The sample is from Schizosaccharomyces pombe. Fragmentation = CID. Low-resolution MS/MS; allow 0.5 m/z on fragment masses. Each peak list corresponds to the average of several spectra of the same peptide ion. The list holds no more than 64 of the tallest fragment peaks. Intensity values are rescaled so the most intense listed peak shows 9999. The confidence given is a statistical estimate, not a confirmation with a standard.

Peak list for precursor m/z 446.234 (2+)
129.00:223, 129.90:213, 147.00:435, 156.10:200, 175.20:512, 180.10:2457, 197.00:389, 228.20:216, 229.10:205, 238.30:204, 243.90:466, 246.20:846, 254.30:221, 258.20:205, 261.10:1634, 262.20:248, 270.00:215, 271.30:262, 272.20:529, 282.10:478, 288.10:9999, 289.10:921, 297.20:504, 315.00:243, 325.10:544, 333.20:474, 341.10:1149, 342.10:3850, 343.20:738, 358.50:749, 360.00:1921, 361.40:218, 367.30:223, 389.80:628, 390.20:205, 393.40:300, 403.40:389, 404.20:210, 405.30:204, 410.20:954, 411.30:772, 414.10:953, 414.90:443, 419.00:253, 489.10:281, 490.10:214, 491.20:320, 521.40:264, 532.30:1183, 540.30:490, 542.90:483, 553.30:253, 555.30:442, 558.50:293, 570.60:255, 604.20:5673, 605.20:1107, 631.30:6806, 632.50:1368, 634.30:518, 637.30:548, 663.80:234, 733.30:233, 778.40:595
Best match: IM[Oxidation]VEDIR (0.99)
Bonds covered: 6 of 6
From protein: Uncharacterized protein C11D3.14c (SPAC11D3.14c, Q10093)
Residues: 614-620
Species: Schizosaccharomyces pombe
Order taken from the database: none
Labelled peaks: 175.20 y(1) | 261.10 b(2) | 288.10 y(2) | 342.10 b(3)-H2O | 360.00 b(3) | 489.10 b(4) | 532.30 y(4) | 604.20 b(5) | 605.20 b(5) iso1 | 631.30 y(5) | 778.40 y(6)